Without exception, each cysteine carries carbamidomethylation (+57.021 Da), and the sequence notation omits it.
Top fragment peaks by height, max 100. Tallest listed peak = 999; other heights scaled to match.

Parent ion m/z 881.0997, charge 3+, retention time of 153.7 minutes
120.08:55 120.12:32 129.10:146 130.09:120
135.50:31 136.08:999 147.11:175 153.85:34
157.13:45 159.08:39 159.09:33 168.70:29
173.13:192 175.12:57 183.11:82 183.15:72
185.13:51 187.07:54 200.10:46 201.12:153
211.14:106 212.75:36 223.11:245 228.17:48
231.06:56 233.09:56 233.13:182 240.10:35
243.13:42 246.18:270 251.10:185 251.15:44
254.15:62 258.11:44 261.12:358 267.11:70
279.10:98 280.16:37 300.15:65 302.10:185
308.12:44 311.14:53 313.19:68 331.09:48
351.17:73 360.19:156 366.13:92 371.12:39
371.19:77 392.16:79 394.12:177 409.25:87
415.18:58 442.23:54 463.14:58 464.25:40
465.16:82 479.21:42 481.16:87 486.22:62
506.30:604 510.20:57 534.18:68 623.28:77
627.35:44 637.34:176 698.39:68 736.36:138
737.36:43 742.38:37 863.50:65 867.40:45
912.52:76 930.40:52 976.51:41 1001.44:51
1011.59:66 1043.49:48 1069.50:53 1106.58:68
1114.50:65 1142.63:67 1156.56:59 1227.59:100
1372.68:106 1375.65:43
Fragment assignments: 129.10 y1-18, 130.09 y1-17, 136.08 imm. Y, 147.11 y1, 173.13 a2, 183.11 b2-18, 201.12 b2, 228.17 y2-18, 246.18 y2, 300.15 int DAL, 302.10 int DDA, 308.12 int SGY, 360.19 int PYV, 366.13 int SYD, 371.19 int DALA, 392.16 int MPY, 394.12 int YDD, 409.25 y3, 415.18 int DDAL, 465.16 int YDDA, 479.21 b4, 481.16 int SYDD, 486.22 int EQDL, 506.30 y4, 637.34 y5, 863.50 y7, 1106.58 y9, 1372.68 y11
Suggested sequence: LSYDDALASGYIHEQDLIMPYVK
Est. probability: 0.90
Modifications: none | Molecular formula: C120H181N27O38S | Precursor mass error: -0.3 ppm | Matched intensity: 53% | Bond coverage: 10 of 22 | Observed mass: 2640.277 Da

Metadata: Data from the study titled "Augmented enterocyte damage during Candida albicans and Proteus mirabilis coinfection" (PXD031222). Species listed for the study: Candida albicans and Proteus mirabilis HI4320. Sample details: strain: HI4320; medium: KBM cell culture medium; treatment: none (unconditioned medium); time: 5 h. Proteins were subjected to digestion with trypsin. The mass spectrometer was Q Exactive HF.